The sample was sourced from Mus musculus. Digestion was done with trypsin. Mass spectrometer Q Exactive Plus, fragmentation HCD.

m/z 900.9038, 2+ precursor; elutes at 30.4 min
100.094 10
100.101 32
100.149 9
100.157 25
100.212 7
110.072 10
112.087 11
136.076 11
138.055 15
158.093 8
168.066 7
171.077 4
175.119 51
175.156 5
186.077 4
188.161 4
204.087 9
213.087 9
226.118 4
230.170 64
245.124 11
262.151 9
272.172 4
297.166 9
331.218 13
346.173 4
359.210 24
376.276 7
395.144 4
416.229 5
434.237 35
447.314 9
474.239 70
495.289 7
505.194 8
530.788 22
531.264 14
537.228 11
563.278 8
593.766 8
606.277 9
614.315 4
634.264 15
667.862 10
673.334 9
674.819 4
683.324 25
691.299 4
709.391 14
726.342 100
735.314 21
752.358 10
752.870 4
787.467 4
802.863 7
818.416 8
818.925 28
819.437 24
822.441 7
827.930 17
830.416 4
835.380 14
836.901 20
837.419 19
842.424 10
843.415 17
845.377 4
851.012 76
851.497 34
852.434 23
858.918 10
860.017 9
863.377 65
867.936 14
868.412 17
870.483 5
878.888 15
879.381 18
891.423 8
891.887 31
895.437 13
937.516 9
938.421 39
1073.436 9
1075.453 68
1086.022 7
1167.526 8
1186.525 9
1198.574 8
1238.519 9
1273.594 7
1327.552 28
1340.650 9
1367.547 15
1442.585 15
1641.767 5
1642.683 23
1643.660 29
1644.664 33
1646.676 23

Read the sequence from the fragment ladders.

Converting the precursor at m/z 900.9038 (2+) to neutral mass gives 1799.793 Da.

y series, C-terminal end first, starting from the mass of water plus a proton (19.018):
y1 175.119: +156.101 = R
y2 262.151: +87.032 = S
y4 434.237: +172.086 = a gap consistent with A + T
y5 563.278: +129.041 = E
y6 726.342: +163.064 = Y
y8 938.421: +212.079 = a gap consistent with D + P
y10 1167.526: +229.105 = a gap consistent with Q + T
y11 1327.552: +160.026 = C(+57.02)
y12 1442.585: +115.033 = D
How far from the last y ion to MH+? 358.22 = E with the terminal +229.16

b ladder, read from the N-terminal end, beginning with a proton (1.007):
b1 359.210: +358.203 = E with the terminal +229.16
b2 474.239: +115.029 = D
b3 634.264: +160.025 = C(+57.02)
b4 735.314: +101.050 = T
b5 863.377: +128.063 = Q
b7 1075.453: +212.076 = a gap consistent with D + P
b8 1238.519: +163.066 = Y

Partial sequence: (+229.16)-EDC(+57.02)TQ[212.076]YE[172.086]SR.

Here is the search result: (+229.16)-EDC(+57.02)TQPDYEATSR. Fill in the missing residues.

212.076 Da is PD, whose residues add up to 212.080.
172.086 Da is AT, whose residues add up to 172.085.
Its calculated mass is 1799.783 Da, and the precursor gives 1799.793.

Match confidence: 99%
Fragment matches:
imm. R-NH3: 112.087
imm. Y: 136.076
y1-NH3: 158.093
y1: 175.119
internal PD: 213.087
internal QP: 226.118
whole tag: 230.170
y2-NH3: 245.124
y2: 262.151
a1: 331.218
y3-NH3: 346.173
b1: 359.210
y4-H2O: 416.229
y4: 434.237
b2: 474.239
internal PDYE: 505.194
y5: 563.278
a3: 606.277
b3: 634.264
y6: 726.342
b4: 735.314
a5: 835.380
b5: 863.377
p-H2O^2: 891.887
y8: 938.421
b7: 1075.453
y10: 1167.526
b8: 1238.519
y11: 1327.552
y12: 1442.585